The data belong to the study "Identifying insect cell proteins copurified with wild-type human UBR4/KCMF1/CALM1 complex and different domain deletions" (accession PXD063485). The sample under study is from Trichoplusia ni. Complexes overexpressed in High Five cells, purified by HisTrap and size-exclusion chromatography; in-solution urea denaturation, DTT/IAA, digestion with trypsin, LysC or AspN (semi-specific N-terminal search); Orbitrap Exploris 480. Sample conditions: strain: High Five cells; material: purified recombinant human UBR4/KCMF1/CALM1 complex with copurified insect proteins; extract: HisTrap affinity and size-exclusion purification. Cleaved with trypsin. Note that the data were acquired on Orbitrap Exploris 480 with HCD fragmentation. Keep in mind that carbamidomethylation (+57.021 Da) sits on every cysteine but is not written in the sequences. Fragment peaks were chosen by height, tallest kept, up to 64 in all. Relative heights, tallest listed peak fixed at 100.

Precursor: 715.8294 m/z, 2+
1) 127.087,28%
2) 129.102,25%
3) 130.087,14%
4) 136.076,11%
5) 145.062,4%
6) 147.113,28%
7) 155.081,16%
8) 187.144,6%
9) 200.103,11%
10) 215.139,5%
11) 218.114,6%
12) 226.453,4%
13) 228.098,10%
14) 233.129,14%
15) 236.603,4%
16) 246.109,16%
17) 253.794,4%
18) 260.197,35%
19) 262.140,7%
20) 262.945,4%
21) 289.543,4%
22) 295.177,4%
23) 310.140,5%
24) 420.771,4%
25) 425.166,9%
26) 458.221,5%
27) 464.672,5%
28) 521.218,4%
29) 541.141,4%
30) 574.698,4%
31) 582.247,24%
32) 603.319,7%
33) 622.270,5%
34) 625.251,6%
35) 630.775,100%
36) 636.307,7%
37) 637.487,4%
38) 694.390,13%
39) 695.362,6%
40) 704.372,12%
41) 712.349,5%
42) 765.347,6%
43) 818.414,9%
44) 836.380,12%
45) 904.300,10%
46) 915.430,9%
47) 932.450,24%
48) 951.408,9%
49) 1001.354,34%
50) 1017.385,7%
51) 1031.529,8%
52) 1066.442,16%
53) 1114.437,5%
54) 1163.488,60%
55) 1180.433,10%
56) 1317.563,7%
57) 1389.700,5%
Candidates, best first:
1. LGPPDDAECTDIK - confident, 99%
Formula: C59H95N15O24S
Monoisotopic mass: 1429.6395 Da
Precursor mass error: +3.3 ppm
Matched intensity: 57%
Cleavages seen: 10 of 12
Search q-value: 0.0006
From protein: Chromodomain-helicase-DNA-binding protein 7 (LOC113501251, A0A7E5WBN9)
Position in protein: 2454-2466
Order not shown by the fragments: C9-D11
Ions assigned:
int GP-CO 127.087
y1-H2O 129.102
y1-NH3 130.087
y1 147.113
int GP 155.081
y2 260.197
int PPD 310.140
int PPDD 425.166
y10++ 582.247
int PPDDAE 625.251
y11++ 630.775
y5 636.307
y6 765.347
y7 836.380
y8 951.408
y9 1066.442
y10 1163.488
y12 1317.563